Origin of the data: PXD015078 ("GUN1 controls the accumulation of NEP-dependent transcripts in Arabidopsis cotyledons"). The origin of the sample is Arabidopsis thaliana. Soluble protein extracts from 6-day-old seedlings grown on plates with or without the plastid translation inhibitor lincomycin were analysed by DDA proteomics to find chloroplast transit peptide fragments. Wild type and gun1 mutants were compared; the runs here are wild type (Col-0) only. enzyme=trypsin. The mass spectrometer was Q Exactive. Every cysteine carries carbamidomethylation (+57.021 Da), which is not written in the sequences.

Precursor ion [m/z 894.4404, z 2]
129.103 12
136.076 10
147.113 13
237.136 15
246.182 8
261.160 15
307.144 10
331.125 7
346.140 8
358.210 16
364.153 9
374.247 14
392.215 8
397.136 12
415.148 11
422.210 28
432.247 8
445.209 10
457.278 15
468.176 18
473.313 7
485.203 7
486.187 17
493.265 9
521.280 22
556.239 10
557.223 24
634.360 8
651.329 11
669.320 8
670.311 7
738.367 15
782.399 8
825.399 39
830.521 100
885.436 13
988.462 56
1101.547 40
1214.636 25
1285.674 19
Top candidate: QSDTAALLYSSGTTGTSK
Match probability: 0.99
Mods: none
Chemical formula: C74H122N20O31
Intensity explained: 53%
Precursor neutral mass: 1786.866 Da
Stretches of unproven order: Q1-D3, T4-A5, G12-T13, G15-S17
Fragment annotation: y10 at 988.462 | y11 at 1101.547 | y9 at 825.399 | y12 at 1214.636 | b6-NH3 at 557.223 | y13 at 1285.674 | b5-NH3 at 486.187 | y8 at 738.367 | precursor-H2O++ at 885.436 | y1 at 147.113 | y1-H2O at 129.103 | b4-NH3 at 415.148 | y7 at 651.329 | b6-H2O at 556.239 | Y immonium at 136.076 | y5 at 493.265 | b7-H2O at 669.320 | b8-H2O at 782.399 | y4 at 392.215 | b7-NH3 at 670.311 | b5-H2O at 485.203 | b3 at 331.125